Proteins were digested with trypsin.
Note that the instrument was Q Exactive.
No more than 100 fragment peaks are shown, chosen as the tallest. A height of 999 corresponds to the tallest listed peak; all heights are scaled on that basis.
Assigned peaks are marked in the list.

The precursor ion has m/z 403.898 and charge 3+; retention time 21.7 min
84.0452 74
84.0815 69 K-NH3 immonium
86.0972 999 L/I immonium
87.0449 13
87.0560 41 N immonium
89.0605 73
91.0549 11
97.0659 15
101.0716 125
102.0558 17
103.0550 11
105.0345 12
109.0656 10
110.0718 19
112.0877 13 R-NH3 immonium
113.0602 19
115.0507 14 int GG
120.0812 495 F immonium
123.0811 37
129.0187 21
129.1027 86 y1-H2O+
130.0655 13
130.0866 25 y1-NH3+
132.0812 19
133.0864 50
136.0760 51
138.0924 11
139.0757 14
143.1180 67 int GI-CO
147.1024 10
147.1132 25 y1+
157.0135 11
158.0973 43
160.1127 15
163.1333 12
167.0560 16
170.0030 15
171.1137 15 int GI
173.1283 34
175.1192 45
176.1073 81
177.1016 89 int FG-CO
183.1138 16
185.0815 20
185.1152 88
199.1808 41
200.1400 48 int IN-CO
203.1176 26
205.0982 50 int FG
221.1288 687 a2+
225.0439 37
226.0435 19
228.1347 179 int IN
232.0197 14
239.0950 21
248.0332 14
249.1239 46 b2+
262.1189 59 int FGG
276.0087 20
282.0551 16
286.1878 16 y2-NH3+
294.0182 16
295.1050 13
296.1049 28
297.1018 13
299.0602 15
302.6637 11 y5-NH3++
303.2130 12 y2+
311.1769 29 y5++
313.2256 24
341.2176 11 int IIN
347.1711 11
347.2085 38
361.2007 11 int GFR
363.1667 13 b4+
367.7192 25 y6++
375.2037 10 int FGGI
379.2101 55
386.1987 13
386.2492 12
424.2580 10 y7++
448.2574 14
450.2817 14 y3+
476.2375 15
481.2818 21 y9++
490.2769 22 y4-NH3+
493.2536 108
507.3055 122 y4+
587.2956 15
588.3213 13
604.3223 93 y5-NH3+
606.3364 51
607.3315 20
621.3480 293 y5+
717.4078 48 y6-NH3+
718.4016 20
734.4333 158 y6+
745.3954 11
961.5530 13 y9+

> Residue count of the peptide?
It contains 11 residues.

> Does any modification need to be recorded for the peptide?
None.

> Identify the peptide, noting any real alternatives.
TFGGIINGFRK
P(correct): 99%

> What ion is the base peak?
The ion L/I immonium gives the peak at m/z 86.0972; it corresponds to the immonium ion of leucine or isoleucine.

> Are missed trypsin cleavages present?
1 (after R10).